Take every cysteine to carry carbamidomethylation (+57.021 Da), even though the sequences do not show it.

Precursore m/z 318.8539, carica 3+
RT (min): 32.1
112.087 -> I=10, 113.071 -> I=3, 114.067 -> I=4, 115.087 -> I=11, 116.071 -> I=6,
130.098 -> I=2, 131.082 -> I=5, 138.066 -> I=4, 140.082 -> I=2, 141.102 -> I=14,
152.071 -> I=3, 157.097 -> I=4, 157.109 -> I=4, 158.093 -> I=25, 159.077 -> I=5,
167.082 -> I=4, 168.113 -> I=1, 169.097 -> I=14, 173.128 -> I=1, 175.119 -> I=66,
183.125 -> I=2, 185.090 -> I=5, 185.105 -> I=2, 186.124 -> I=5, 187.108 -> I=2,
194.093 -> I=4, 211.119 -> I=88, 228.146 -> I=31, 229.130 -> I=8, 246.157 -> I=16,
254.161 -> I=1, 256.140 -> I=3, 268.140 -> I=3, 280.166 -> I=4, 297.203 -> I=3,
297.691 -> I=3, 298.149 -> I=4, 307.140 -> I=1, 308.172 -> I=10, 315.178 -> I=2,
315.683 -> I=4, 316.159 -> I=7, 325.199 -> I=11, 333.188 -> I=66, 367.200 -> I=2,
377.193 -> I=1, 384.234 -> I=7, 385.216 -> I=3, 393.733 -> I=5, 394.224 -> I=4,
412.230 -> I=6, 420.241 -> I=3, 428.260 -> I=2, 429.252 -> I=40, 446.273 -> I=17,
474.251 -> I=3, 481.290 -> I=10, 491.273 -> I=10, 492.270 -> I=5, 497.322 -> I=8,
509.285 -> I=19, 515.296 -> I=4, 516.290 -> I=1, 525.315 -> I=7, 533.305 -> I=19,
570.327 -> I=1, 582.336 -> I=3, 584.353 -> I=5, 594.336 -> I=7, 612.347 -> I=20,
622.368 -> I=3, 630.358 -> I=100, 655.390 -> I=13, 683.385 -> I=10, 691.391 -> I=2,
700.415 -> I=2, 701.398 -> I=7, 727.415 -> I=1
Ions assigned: 112.087: Imm-R-NH3, 131.082: SA-CO internal, 141.102: a2, 157.109: y1-H2O, 158.093: y1-NH3, 159.077: SA internal, 169.097: b2, 175.119: y1, 228.146: y2-H2O, 229.130: y2-NH3, 246.157: y2, 254.161: RP internal, 297.203: a3, 308.172: b3-NH3, 315.178: y3-H2O, 315.683: y6++, 316.159: y3-NH3, 325.199: b3, 333.188: y3, 385.216: y7-NH3++, 393.733: y7++, 412.230: ARPS internal, 428.260: y4-H2O, 429.252: y8++, 446.273: y4, 481.290: a5, 491.273: b5-H2O, 509.285: b5, 515.296: y5-H2O, 533.305: y5, 612.347: y6-H2O, 622.368: b6, 630.358: y6, 691.391: b7-H2O
Assignment: PARPSLSAR (very high)
Modifications: none
Calculated mass: 953.5407 Da
Bonds covered: 8 of 8
Residues the ladder does not order: none

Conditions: Derived from Homo sapiens. Precursors were fragmented using HCD.